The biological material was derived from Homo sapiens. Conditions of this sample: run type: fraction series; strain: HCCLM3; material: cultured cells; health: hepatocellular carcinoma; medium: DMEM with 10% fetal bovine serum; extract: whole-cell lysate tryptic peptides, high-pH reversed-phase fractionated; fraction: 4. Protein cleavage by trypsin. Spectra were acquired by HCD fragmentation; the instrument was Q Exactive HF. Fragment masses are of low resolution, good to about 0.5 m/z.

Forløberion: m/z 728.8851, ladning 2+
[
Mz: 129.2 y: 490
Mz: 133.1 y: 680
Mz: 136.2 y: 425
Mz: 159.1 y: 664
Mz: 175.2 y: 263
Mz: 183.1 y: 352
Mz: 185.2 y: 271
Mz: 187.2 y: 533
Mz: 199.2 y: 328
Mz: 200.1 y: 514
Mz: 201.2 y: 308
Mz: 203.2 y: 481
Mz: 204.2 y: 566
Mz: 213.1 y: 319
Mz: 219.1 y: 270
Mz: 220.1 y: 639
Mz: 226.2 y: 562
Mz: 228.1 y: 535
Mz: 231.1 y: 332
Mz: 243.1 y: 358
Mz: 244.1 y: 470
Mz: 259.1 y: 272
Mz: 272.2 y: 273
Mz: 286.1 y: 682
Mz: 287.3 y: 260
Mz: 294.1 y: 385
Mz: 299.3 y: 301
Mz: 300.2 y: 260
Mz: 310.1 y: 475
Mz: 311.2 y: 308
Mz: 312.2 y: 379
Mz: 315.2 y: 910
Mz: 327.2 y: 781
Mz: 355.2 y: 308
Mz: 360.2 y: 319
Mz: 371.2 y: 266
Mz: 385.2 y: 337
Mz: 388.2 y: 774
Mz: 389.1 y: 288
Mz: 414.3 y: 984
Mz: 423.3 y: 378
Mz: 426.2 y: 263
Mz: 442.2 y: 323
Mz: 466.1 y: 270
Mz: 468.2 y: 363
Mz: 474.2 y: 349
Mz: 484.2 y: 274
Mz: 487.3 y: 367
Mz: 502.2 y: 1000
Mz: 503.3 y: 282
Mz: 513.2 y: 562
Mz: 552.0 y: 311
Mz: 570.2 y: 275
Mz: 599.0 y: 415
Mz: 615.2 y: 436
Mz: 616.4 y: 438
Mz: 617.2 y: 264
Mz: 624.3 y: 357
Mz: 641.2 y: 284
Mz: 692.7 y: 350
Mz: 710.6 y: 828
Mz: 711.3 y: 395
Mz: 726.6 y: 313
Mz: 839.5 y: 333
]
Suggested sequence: DAQVVQVVLDGLSN
Est. probability: 0.99
Other contenders: none found
PTMs: none | Chemical formula: C62H105N17O23 | Mass error: -0.9 ppm | Intensity explained: 18% | Bond coverage: 7 of 13 | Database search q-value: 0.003 | Taxon: Homo sapiens | Order not shown by the fragments: D1-A2, V5-Q6, L9-L12
Annotation:
[
Mz: 129.2 y: 490 ann: none
Mz: 133.1 y: 680 ann: y1
Mz: 136.2 y: 425 ann: none
Mz: 159.1 y: 664 ann: a2
Mz: 175.2 y: 263 ann: none
Mz: 183.1 y: 352 ann: none
Mz: 185.2 y: 271 ann: none
Mz: 187.2 y: 533 ann: b2
Mz: 199.2 y: 328 ann: none
Mz: 200.1 y: 514 ann: none
Mz: 201.2 y: 308 ann: none
Mz: 203.2 y: 481 ann: none
Mz: 204.2 y: 566 ann: none
Mz: 213.1 y: 319 ann: none
Mz: 219.1 y: 270 ann: none
Mz: 220.1 y: 639 ann: y2
Mz: 226.2 y: 562 ann: none
Mz: 228.1 y: 535 ann: none
Mz: 231.1 y: 332 ann: none
Mz: 243.1 y: 358 ann: none
Mz: 244.1 y: 470 ann: none
Mz: 259.1 y: 272 ann: none
Mz: 272.2 y: 273 ann: none
Mz: 286.1 y: 682 ann: none
Mz: 287.3 y: 260 ann: none
Mz: 294.1 y: 385 ann: none
Mz: 299.3 y: 301 ann: none
Mz: 300.2 y: 260 ann: none
Mz: 310.1 y: 475 ann: none
Mz: 311.2 y: 308 ann: none
Mz: 312.2 y: 379 ann: none
Mz: 315.2 y: 910 ann: b3
Mz: 327.2 y: 781 ann: none
Mz: 355.2 y: 308 ann: none
Mz: 360.2 y: 319 ann: none
Mz: 371.2 y: 266 ann: none
Mz: 385.2 y: 337 ann: none
Mz: 388.2 y: 774 ann: none
Mz: 389.1 y: 288 ann: none
Mz: 414.3 y: 984 ann: b4
Mz: 423.3 y: 378 ann: none
Mz: 426.2 y: 263 ann: none
Mz: 442.2 y: 323 ann: none
Mz: 466.1 y: 270 ann: none
Mz: 468.2 y: 363 ann: none
Mz: 474.2 y: 349 ann: none
Mz: 484.2 y: 274 ann: none
Mz: 487.3 y: 367 ann: none
Mz: 502.2 y: 1000 ann: none
Mz: 503.3 y: 282 ann: none
Mz: 513.2 y: 562 ann: none
Mz: 552.0 y: 311 ann: none
Mz: 570.2 y: 275 ann: none
Mz: 599.0 y: 415 ann: none
Mz: 615.2 y: 436 ann: none
Mz: 616.4 y: 438 ann: none
Mz: 617.2 y: 264 ann: none
Mz: 624.3 y: 357 ann: none
Mz: 641.2 y: 284 ann: b6
Mz: 692.7 y: 350 ann: none
Mz: 710.6 y: 828 ann: none
Mz: 711.3 y: 395 ann: none
Mz: 726.6 y: 313 ann: none
Mz: 839.5 y: 333 ann: b8
]